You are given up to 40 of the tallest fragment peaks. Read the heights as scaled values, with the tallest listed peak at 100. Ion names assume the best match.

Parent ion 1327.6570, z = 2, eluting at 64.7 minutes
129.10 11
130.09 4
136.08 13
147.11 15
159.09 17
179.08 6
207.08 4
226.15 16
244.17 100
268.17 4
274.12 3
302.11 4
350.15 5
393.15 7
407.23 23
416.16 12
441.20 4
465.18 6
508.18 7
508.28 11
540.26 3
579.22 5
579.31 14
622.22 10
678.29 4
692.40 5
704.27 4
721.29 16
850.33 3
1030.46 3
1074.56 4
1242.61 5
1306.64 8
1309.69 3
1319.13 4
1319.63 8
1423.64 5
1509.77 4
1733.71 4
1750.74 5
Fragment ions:
ion	m/z
y1-18	129.10
y1-17	130.09
imm. Y	136.08
y1	147.11
imm. W	159.09
a1	179.08
b1	207.08
y2-18	226.15
y2	244.17
int(WD)	302.11
b2	393.15
y3	407.23
int(WDN)	416.16
int(PDDL)	441.20
b3	508.18
y4	508.28
int(PDDLV)	540.26
y5	579.31
b4	622.22
y6	692.40
b5-17	704.27
b5	721.29
b6	850.33
prec-17^2	1319.13
prec-17^2 M+1	1319.63
b11	1423.64
b14-17	1733.71
b14	1750.74
Proposed sequence: (+43.01)-YWDNVEAFQARPDDLVIATYPK (very strong)
Modified residues: carbamylation on the N-terminus | Intensity explained: 86% | Protein match: Sulfotransferase 1E1 (SULT1E1, P49888) | Measured neutral mass: 2653.299 Da

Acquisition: The material is from Homo sapiens. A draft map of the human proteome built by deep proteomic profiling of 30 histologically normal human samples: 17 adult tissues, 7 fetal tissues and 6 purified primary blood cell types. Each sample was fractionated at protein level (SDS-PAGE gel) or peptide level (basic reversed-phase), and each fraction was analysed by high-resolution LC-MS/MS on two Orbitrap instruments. Sample conditions: clinical group: histologically normal; time: fetal; material: testis; extract: basic reversed-phase peptide fractionation; method: basic reversed-phase fractionation, LTQ Orbitrap Elite; fraction: 28. Proteins were cut into peptides with trypsin. Fragmentation = HCD.